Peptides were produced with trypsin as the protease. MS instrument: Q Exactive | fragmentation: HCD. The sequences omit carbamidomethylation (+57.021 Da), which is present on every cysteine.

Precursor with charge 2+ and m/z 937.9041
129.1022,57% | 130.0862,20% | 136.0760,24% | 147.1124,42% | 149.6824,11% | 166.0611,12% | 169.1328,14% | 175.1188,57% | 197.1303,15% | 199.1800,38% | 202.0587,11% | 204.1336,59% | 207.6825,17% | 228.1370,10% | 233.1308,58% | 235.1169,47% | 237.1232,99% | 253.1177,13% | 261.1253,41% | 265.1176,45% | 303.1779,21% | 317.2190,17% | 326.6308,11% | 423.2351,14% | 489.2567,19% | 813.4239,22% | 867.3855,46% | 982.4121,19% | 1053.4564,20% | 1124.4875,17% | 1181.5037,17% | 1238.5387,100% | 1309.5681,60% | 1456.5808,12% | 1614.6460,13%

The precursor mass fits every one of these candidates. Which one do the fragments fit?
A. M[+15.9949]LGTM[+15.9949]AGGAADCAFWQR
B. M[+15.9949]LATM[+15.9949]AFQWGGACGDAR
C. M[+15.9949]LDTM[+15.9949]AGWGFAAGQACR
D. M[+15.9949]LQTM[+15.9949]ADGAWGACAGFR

A, sequence M[+15.9949]LGTM[+15.9949]AGGAADCAFWQR. Counting the matched b and y ions gives 12 for A, 2 for B, 2 for C and 3 for D.

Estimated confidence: very high
Marked peaks: 175.12 = y1, 233.13 = a2, 261.13 = b2, 303.18 = y2, 489.26 = y3, 867.39 = y6, 982.41 = y7, 1053.46 = y8, 1124.49 = y9, 1181.50 = y10, 1238.54 = y11, 1309.57 = y12, 1456.58 = y13, 1614.65 = y15